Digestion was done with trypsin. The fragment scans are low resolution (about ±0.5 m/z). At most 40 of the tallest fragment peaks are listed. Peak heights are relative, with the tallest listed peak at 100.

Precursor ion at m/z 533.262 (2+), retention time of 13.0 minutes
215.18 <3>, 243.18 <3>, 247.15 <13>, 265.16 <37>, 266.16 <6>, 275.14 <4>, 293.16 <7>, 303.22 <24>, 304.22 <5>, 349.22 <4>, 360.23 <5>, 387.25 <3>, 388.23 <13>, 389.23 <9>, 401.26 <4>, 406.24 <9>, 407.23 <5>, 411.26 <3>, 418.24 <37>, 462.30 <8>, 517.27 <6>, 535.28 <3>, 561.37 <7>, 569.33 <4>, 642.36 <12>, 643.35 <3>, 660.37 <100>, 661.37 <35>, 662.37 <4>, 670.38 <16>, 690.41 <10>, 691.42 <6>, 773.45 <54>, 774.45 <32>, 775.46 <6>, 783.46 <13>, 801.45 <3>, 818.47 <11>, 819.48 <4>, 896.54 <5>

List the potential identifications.
EYLEIDQR (almost certain)

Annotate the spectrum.
y2 303.22
y3 418.24
y5 660.37
y6 773.45
y6++ 387.25
b2 293.16
b3 406.24
b4 535.28
y3-NH3 401.26
y5-H2O 642.36
b2-H2O 275.14
b3-H2O 388.23
b4-H2O 517.27
a2 265.16
y5 isotope 661.37
y6 isotope 774.45

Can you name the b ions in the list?
b2, b3 and b4.

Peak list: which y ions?
y2, y3, y5 and y6.